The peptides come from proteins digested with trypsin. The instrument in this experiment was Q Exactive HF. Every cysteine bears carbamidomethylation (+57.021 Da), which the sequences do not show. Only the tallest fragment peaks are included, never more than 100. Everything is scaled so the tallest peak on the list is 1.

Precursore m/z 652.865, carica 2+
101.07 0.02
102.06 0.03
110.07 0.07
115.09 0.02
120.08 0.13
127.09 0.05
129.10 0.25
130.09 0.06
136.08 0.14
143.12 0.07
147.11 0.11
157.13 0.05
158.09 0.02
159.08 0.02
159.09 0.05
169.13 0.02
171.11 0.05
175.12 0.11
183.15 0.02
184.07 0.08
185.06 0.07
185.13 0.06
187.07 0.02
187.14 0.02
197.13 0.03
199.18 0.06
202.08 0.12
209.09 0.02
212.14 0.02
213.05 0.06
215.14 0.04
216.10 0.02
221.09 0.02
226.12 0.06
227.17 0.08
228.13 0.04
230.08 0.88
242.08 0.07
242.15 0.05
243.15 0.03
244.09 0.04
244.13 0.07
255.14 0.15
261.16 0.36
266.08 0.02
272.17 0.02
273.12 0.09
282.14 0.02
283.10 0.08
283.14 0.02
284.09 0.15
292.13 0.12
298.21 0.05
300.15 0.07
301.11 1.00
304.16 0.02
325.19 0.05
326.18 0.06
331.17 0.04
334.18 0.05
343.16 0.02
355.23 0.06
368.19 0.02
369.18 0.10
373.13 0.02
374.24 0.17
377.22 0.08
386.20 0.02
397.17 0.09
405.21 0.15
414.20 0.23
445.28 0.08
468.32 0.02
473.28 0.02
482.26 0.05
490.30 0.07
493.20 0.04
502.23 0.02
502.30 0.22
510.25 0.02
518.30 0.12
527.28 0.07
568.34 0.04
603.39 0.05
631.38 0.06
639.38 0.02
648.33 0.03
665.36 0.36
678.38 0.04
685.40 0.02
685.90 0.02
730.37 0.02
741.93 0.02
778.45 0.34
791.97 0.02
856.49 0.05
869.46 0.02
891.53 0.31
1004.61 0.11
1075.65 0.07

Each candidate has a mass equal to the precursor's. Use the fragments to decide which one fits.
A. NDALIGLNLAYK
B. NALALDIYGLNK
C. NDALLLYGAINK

Final answer: C, NDALLLYGAINK.

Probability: 0.99
Ions assigned: 129.10 y1-H2O, 130.09 y1-NH3, 136.08 Y immonium, 147.11 y1, 157.13 internal AL-CO, 159.08 internal DA-CO, 185.13 internal AL, 187.07 internal DA, 199.18 internal LL-CO, 202.08 a2, 213.05 b2-NH3, 221.09 internal YG, 227.17 internal LL, 228.13 internal IN, 230.08 b2, 242.15 internal GAI, 243.15 y2-H2O, 244.13 y2-NH3, 261.16 y2, 273.12 a3, 283.10 b3-H2O, 284.09 b3-NH3, 292.13 internal YGA, 298.21 internal ALL, 300.15 internal DAL, 301.11 b3, 334.18 internal LYG, 374.24 y3, 386.20 a4, 397.17 b4-NH3, 405.21 internal LYGA, 414.20 b4, 445.28 y4, 502.30 y5, 510.25 b5-NH3, 527.28 b5, 648.33 y6-NH3, 665.36 y6, 778.45 y7, 891.53 y8, 1004.61 y9, 1075.65 y10